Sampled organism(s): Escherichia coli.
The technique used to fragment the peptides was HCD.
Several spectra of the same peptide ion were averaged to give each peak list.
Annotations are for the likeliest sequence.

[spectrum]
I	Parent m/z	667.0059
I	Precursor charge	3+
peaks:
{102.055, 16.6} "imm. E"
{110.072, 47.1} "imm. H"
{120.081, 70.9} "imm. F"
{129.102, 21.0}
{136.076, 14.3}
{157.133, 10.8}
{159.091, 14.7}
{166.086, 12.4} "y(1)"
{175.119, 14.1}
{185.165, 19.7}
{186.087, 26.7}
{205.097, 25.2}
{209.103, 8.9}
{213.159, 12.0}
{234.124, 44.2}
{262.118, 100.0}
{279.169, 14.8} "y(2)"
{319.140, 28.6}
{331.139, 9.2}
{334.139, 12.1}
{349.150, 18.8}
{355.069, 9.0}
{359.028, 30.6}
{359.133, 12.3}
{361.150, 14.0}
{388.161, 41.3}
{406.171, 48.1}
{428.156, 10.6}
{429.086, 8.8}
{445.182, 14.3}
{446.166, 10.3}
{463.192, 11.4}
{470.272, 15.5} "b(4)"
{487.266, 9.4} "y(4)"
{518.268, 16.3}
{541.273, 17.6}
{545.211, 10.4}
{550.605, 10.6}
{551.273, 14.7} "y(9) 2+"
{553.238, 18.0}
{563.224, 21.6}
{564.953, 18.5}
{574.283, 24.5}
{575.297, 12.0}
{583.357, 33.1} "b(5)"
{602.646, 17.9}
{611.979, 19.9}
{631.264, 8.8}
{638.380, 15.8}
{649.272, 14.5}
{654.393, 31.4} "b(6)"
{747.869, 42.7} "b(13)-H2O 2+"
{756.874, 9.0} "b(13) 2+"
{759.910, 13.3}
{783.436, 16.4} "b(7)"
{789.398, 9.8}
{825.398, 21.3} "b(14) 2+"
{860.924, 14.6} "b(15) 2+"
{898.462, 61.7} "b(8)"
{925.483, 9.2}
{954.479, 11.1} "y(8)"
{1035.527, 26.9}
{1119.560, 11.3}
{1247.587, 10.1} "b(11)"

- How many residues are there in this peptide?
  17 residues.

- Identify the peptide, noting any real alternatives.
  1. RIEALAEDFSDKHHALF [high]

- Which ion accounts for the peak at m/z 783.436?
  The ion b(7) gives the peak at m/z 783.436; it corresponds to the first 7 residues (RIEALAE), charge 1+.

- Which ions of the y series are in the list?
  y1, y2, y4, y8 and y9.

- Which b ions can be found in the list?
  b4, b5, b6, b7, b8, b11, b13, b14 and b15.